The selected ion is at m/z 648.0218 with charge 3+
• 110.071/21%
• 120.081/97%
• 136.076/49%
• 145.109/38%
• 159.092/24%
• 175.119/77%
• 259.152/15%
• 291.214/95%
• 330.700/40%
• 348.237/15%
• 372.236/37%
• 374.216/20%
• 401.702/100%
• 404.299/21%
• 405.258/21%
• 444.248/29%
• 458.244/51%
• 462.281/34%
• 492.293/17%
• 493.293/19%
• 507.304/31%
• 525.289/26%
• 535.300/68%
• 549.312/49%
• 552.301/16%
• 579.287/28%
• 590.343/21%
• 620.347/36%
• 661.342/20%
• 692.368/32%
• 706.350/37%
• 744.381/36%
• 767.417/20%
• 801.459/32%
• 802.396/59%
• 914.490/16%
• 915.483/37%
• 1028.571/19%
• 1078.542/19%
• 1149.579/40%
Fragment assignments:
291.214: y1
348.237: y2
405.258: y3
462.281: y4
549.312: y5
620.347: y6
767.417: y7
914.490: y8
525.289: b4
802.396: b6
401.702: b6^2
915.483: b7
458.244: b7^2
1028.571: b8
110.071: immonium H
120.081: immonium F
136.076: immonium Y
145.109: intact tag
Best hit: (itraq4)-THAAYNLLFFASGGGK(itraq4) (confident, 99%)
Monoisotopic mass: 1941.0352 Da | Mass error: +4.3 ppm | From protein: BOS complex subunit NCLN (Ncln, Q8VCM8) | Position in protein: 264-279 | Residues whose order the peaks leave open: T1-A4, Y5-N6

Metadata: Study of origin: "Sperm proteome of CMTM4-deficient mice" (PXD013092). The specimen is from Mus musculus. The sample: material: sperm; itraq mix: Cmtm4 knockout and wild type. The protease used was trypsin. Run on Q Exactive.